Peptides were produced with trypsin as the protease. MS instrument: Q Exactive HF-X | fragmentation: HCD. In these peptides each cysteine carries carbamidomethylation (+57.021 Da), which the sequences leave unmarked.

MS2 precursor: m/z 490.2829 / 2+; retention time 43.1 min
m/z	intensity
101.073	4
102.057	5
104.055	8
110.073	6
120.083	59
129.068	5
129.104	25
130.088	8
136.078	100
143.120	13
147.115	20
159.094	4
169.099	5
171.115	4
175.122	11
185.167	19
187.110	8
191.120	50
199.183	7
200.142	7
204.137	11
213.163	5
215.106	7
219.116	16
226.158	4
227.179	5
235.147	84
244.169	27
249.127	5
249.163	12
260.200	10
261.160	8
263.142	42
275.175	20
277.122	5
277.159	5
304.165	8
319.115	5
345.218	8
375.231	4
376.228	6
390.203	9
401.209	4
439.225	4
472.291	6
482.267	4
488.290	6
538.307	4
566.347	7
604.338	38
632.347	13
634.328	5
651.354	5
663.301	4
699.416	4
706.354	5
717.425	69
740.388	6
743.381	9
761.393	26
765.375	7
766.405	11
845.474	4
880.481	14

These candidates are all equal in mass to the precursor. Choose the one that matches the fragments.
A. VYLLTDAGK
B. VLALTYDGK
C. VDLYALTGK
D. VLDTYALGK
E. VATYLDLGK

A
The b and y ion matches total 9 for A, 4 for B, 4 for C, 4 for D and 4 for E.

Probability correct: 99%
Assignments:
101.073 → AG-CO internal
129.068 → AG internal
129.104 → y1-H2O
130.088 → y1-NH3
136.078 → Y immonium
147.115 → y1
187.110 → y2-NH3
199.183 → LL-CO internal
204.137 → y2
227.179 → LL internal
235.147 → a2
249.163 → YL-CO internal
263.142 → b2
275.175 → y3
277.159 → YL internal
376.228 → b3
390.203 → y4
401.209 → LTDA internal
604.338 → y6
699.416 → y7-H2O
717.425 → y7
880.481 → y8